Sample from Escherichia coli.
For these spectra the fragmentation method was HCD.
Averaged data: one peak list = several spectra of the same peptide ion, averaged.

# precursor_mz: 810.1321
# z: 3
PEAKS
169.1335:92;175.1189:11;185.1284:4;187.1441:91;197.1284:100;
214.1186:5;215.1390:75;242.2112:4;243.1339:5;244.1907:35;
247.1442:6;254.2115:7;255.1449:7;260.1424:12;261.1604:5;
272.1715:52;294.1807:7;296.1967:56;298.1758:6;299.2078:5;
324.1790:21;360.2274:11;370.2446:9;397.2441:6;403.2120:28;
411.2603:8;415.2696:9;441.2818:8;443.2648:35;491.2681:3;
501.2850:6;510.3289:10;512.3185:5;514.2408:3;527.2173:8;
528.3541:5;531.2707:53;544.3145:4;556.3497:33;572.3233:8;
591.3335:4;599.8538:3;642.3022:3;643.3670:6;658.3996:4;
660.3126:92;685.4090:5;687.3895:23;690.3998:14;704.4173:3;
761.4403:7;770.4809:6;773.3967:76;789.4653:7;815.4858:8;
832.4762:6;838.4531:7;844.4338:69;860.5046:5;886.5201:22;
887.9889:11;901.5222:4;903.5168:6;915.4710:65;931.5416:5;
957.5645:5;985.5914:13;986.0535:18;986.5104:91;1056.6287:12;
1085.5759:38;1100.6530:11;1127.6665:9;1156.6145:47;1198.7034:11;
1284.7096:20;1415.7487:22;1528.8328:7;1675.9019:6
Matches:
- VKITPVVFIM[+15.9949]KAVAAALEQMPR, probability 80%
- VKITP[+15.9949]VVFIMKAVAAALEQMPR, probability 15%
From protein: Dihydrolipoyllysine-residue acetyltransferase component of pyruvate dehydrogenase complex (aceF, P06959)
Protein positions: 455-476
Species: Escherichia coli
Assigned peaks, assuming the first: 169.1335 = PV-CO internal | 175.1189 = y(1) | 185.1284 = AL internal | 187.1441 = IT-CO internal | 197.1284 = PV internal | 214.1186 = AAA internal | 215.1390 = IT internal | 243.1339 = LE internal | 247.1442 = VF internal | 255.1449 = y(2)-NH3 | 261.1604 = FI internal | 272.1715 = y(2) | 296.1967 = PVV internal | 298.1758 = TPV internal | 299.2078 = KAV internal | 360.2274 = VFI internal | 370.2446 = KAVA internal | 397.2441 = TPVV internal | 403.2120 = y(3) | 411.2603 = ITPV internal | 443.2648 = PVVF internal | 514.2408 = y(4)-NH3 | 531.2707 = y(4) | 556.3497 = PVVFI internal | 642.3022 = y(5)-H2O | 660.3126 = y(5) | 773.3967 = y(6) | 844.4338 = y(7) | 915.4710 = y(8) | 986.5104 = y(9) | 1085.5759 = y(10) | 1156.6145 = y(11) | 1284.7096 = y(12)